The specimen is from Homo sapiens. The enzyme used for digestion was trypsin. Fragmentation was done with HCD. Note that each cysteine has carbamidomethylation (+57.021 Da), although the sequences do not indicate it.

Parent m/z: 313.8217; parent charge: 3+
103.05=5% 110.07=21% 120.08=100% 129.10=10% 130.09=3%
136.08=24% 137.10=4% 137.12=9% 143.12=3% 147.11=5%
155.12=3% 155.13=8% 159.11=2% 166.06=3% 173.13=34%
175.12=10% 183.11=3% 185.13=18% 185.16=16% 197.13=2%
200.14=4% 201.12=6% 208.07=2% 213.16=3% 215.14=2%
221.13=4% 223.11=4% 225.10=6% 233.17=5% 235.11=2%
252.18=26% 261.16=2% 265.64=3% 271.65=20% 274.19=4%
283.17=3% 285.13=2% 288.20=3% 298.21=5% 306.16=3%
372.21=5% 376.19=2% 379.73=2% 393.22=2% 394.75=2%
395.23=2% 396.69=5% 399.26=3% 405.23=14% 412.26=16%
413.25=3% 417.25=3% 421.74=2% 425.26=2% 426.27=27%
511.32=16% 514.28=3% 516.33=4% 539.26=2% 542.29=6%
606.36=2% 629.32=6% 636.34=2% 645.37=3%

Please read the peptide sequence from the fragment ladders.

In neutral form, the 3+ precursor at m/z 313.8217 has a mass of 938.443 Da.

y-ion ladder, read starting at the C-terminus, from H2O plus a proton (19.018):
y1 175.12: +156.10 = R
y2 274.19: +99.07 = V
y3 405.23: +131.04 = M
y4 542.29: +137.06 = H
y5 629.32: +87.03 = S
Gap from the last y ion to MH+: 310.13 = a gap, perhaps F + Y

These steps get as far as [gap 310.13]SHMVR, leaving the gaps open.

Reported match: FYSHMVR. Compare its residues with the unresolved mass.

Gap 310.13 -> FY (310.132)
Whole peptide: calculated 938.443 Da, measured 938.443.

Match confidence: almost certain
Fragment annotation: 120.08 -> imm. F | 136.08 -> imm. Y | 110.07 -> imm. H | 271.65 -> y4(2+) | 405.23 -> y3 | 175.12 -> y1 | 542.29 -> y4 | 629.32 -> y5 | 225.10 -> SH internal | 396.69 -> y6(2+) | 274.19 -> y2 | 306.16 -> y5-H2O(2+)